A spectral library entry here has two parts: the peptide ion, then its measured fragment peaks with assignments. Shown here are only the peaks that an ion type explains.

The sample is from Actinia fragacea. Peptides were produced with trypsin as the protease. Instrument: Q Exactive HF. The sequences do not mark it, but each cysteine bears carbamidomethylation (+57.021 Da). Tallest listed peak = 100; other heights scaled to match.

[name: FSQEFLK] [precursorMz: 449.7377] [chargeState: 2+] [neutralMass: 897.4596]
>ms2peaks
	101.07;3% [imm. Q]
	120.08;100% [imm. F]
	129.10;11% [y1-H2O]
	130.09;8% [y1-NH3]
	147.11;14% [y1]
	207.11;14% [a2]
	216.10;5% [int. SQ]
	235.11;5% [b2]
	260.20;7% [y2]
	345.14;6% [int. SQE]
	405.18;3% [int. QEF]
	407.26;10% [y3]
	492.21;5% [b4]
	536.31;5% [y4]
	647.34;7% [y5-NH3]
	664.36;7% [y5]
	751.40;28% [y6]
END
P(correct): 99%

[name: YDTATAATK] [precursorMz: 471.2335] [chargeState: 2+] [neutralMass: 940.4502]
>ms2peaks
	129.10;44% [y1-H2O]
	130.09;19% [y1-NH3]
	136.08;100% [imm. Y]
	147.11;30% [y1]
	251.10;23% [a2]
	279.10;14% [b2]
	319.20;8% [y3]
	491.28;16% [y5]
	562.32;12% [y6]
	663.37;27% [y7]
	760.38;13% [y8-H2O]
	778.39;16% [y8]
END
P(correct): 99%

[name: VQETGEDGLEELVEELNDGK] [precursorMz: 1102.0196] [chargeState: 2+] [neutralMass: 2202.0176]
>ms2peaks
	129.10;14% [y1-H2O]
	147.11;17% [y1]
	204.13;24% [y2]
	211.11;24% [b2-NH3]
	228.13;100% [b2]
	258.11;19% [int. QE]
	319.16;24% [y3]
	357.17;38% [b3]
	433.20;52% [y4]
	546.29;48% [y5]
	657.31;15% [y6-H2O]
	675.33;49% [y6]
	786.35;15% [y7-H2O]
	804.37;81% [y7]
	903.44;59% [y8]
	1016.53;32% [y9]
	1145.56;32% [y10]
	1274.61;59% [y11]
	1444.71;39% [y13]
	1559.74;35% [y14]
	1745.80;34% [y16]
END
P(correct): 99%

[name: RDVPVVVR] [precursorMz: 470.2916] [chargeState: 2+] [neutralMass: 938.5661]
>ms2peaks
	157.11;11% [y1-H2O]
	158.09;12% [y1-NH3]
	175.12;100% [y1]
	255.11;10% [b2-NH3]
	257.16;17% [y2-NH3]
	272.13;23% [b2]
	461.78;63% [parent-NH3++]
	567.32;25% [b5]
	569.38;27% [y5]
	638.40;12% [a6]
	666.39;33% [b6]
	668.44;27% [y6]
	737.46;24% [a7]
	765.46;20% [b7]
	783.47;16% [y7]
END
P(correct): 99%

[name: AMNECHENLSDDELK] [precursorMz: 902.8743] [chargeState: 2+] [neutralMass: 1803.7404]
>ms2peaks
	110.07;20% [imm. H]
	129.10;61% [y1-H2O]
	130.09;56% [y1-NH3]
	147.11;100% [y1]
	175.09;42% [a2]
	203.08;22% [b2]
	260.20;79% [y2]
	317.13;24% [b3]
	371.23;29% [y3-H2O]
	404.12;20% [int. NEC]
	504.26;54% [y4]
	715.27;26% [a6]
	743.25;39% [b6]
	801.84;30% [y13++]
	872.30;25% [b7]
	894.36;40% [parent-NH3++]
	933.45;39% [y8]
	986.34;33% [b8]
	1062.49;38% [y9]
	1099.41;31% [b9]
	1199.55;72% [y10]
	1359.58;22% [y11]
	1416.50;35% [b12]
	1545.54;50% [b13]
	1658.63;39% [b14]
END
P(correct): 99%

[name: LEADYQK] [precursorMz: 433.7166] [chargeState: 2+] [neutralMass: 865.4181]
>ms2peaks
	101.07;8% [imm. Q]
	102.05;17% [imm. E]
	129.10;29% [y1-H2O]
	130.09;9% [y1-NH3]
	136.08;52% [imm. Y]
	147.11;15% [y1]
	215.14;100% [a2]
	243.13;40% [b2]
	251.10;6% [int. DY-CO]
	257.16;13% [y2-H2O]
	258.14;29% [y2-NH3]
	275.17;20% [y2]
	279.10;5% [int. DY]
	292.13;25% [int. YQ]
	298.10;8% [int. EAD-H2O]
	316.11;9% [int. EAD]
	350.13;13% [int. ADY]
	407.15;4% [int. DYQ]
	438.23;43% [y3]
	478.19;6% [int. ADYQ]
	536.23;3% [y4-NH3]
	553.26;15% [y4]
	607.27;5% [y5-NH3]
	624.30;89% [y5]
	735.33;16% [y6-H2O]
	753.34;57% [y6]
END
P(correct): 99%